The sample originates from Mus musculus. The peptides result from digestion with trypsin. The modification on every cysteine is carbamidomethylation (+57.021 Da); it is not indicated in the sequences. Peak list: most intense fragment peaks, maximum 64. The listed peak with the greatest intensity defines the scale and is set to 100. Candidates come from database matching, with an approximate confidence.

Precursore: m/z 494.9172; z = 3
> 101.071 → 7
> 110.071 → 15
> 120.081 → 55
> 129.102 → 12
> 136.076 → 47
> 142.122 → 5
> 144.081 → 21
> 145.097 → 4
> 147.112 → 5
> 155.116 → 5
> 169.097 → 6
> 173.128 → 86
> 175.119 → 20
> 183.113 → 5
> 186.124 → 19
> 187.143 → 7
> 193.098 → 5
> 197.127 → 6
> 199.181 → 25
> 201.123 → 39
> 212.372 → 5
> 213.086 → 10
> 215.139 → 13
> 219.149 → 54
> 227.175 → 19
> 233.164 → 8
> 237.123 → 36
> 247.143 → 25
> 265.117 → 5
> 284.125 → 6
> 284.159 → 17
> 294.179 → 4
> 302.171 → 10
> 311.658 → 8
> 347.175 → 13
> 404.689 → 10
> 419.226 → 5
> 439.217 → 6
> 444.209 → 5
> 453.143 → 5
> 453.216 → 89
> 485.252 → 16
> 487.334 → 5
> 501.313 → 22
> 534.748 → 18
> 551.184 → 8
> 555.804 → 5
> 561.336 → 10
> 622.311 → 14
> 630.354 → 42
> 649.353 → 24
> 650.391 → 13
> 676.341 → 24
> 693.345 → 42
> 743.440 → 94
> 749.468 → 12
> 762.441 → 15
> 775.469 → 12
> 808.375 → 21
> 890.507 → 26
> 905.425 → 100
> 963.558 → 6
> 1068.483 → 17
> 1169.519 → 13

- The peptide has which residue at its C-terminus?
  Arginine, i.e. R.

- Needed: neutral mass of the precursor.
  From (m/z − 1.00728) × 3 we get 1481.730 Da.

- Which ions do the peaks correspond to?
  {"y1 +R": 175.119, "y3 +YF": 485.252, "y4 +H": 622.311, "y4^2": 311.658, "y5 +A": 693.345, "y5^2": 347.175, "y6 +D": 808.375, "y6^2": 404.689, "y7 +P": 905.425, "y7^2": 453.216, "y8 +Y": 1068.483, "y8^2": 534.748, "y9 +T": 1169.519, "b2 +LS": 201.123, "y7-H2O^2": 444.209, "b2-H2O": 183.113, "a2": 173.128, "internal LT-CO": 187.143, "internal LT-H2O": 197.127, "internal PD": 213.086, "internal LT": 215.139, "internal TY-CO": 237.123, "internal TY": 265.117, "internal PDA": 284.125, "internal SLT-H2O": 284.159, "internal SLT": 302.171, "immonium H": 110.071, "immonium F": 120.081, "immonium Y": 136.076}

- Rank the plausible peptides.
  LSLTYPDAHYFR
Confidence: 99%
Likely also present: VFLENVIR (2+), giving b2 247.143, y4 501.313, y5 630.354, y6 743.440, y7 890.507